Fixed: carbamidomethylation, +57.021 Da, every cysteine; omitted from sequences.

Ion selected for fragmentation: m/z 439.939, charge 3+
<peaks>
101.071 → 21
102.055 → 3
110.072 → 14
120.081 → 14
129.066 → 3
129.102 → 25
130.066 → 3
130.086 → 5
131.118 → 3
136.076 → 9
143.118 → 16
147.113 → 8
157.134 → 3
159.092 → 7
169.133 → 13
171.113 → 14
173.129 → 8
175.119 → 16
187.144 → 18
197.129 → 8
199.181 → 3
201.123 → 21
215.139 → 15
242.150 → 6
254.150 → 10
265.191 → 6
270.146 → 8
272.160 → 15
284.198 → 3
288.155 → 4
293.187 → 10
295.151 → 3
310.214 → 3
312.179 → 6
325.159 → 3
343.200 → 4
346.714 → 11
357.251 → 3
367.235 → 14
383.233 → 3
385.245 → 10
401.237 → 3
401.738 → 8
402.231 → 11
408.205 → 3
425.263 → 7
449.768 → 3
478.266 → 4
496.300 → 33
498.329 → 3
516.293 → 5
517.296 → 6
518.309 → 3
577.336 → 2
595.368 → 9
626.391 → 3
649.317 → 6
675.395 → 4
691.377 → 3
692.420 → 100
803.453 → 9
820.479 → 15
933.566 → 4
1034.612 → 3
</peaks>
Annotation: 692.420 [y6], 496.300 [y4], 101.071 [Q immonium], 187.144 [internal-IT-CO], 175.119 [y1], 143.118 [a2], 820.479 [y7], 215.139 [internal-IT], 272.160 [internal-GIT], 171.113 [b2], 367.235 [b4-H2O], 110.072 [H immonium], 169.133 [internal-PV-CO], 346.714 [y6^2+], 402.231 [y7-NH3^2+], 385.245 [b4], 254.150 [internal-GIT-H2O], 595.368 [y5], 803.453 [y7-NH3], 197.129 [internal-PV], 425.263 [y3], 312.179 [y2], 242.150 [internal-LQ], 343.200 [internal-TLQ], 933.566 [y8], 675.395 [y6-NH3], 1034.612 [y9], 518.309 [internal-PVALH], 498.329 [b5], 626.391 [b6], 295.151 [y2-NH3], 284.198 [b3], 357.251 [a4]
Assignment: IGITLQPVALHR (0.99)
Molecular formula: C60H104N18O15
Calculated monoisotopic mass: 1316.7929 Da
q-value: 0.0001
Protein match: YEATS domain-containing protein 2 (YEATS2, Q9ULM3)
Protein positions: 1338-1349
Taxon: Homo sapiens
Order taken from the database: I1-G2

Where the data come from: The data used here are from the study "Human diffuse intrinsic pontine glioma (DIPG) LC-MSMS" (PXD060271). The biological material was derived from Homo sapiens. Conditions of this sample: material: cells; extract: anti-Flag immunoprecipitation. The protease used was trypsin. Measured on Q Exactive HF (HCD).